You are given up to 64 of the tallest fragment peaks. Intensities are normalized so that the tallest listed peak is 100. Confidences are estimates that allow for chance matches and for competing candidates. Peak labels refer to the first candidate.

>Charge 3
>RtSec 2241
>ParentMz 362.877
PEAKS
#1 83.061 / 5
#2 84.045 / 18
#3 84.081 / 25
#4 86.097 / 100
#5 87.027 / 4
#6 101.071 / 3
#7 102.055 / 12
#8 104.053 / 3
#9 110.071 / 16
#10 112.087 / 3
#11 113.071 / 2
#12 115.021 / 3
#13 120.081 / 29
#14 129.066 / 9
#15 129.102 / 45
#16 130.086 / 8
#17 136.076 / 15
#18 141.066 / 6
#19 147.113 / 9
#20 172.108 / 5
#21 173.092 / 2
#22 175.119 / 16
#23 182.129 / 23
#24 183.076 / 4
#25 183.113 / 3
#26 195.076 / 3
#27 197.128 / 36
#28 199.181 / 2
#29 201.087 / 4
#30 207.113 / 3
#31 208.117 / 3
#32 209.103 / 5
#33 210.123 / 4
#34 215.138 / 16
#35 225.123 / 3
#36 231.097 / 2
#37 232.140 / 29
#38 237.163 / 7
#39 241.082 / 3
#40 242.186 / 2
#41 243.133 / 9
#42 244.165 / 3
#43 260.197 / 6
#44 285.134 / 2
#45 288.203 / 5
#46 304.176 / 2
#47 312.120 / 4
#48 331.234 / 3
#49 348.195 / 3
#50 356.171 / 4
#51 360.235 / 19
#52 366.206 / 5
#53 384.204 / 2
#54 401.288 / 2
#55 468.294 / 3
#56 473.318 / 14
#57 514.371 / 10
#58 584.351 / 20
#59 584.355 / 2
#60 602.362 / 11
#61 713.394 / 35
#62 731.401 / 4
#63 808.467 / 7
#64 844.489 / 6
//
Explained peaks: 175.119: y1 +R, 232.140: y2 +G, 360.235: y3 +K, 473.318: y4 +L, 237.163: y4++, 602.362: y5 +E, 731.401: y6 +E, 366.206: y6++, 844.489: y7 +L, 243.133: b2 +EL, 172.108: y3-NH3++, 584.351: y5-H2O, 713.394: y6-H2O, 225.123: b2-H2O, 102.055: a1, 215.138: a2, 242.186: internal-LK, 84.045: E-H2O immonium, 84.081: K-NH3 immonium, 86.097: L/I immonium, 112.087: R-NH3 immonium
Potential peptides:
1. ELLEELKGR | near certain, 99%
PTMs: none
Elemental formula: C47H83N13O16
Calculated monoisotopic mass: 1085.6081 Da
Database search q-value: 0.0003
Organism: Priestia megaterium

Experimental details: The sample was taken from Priestia megaterium NBRC 15308 = ATCC 14581. Conditions of this sample: strain: NBRC 15308 (ATCC 14581). Peptides were generated by digestion with trypsin. Mass spectrometer: Q Exactive.